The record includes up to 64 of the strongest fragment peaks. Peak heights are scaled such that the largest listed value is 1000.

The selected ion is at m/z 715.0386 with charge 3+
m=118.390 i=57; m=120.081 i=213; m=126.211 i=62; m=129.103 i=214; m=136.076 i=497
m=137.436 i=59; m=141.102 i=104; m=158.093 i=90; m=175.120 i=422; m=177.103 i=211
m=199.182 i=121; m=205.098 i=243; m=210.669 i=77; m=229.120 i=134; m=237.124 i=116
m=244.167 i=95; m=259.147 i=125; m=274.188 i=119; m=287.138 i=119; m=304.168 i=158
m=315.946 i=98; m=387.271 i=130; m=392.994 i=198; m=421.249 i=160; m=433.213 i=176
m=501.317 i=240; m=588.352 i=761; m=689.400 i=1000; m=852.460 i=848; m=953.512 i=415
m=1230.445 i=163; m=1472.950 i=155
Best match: GFVEVTELTDVTYTSNLVR
Confidence: 0.99
Other contenders: none close
Modified residues: none
Matched intensity: 75%
Bond coverage: 11 of 18
Protein: DnaJ homolog subfamily C member 16 (DNAJC16, Q9Y2G8)
Location: 599-617
Protein's organism: Homo sapiens
Observed mass: 2142.094 Da
Residues the ladder does not order: G1-F2, V5-V11
What each peak is: {"F immonium": 120.081, "Y immonium": 136.076, "y1-NH3": 158.093, "y1": 175.120, "a2": 177.103, "b2": 205.098, "VE internal": 229.120, "y2": 274.188, "b3": 304.168, "y3": 387.271, "b4": 433.213, "y4": 501.317, "y5": 588.352, "y6": 689.400, "y7": 852.460, "y8": 953.512}

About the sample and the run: Sample species: Homo sapiens. The sample was digested using trypsin. Spectra were acquired by HCD fragmentation.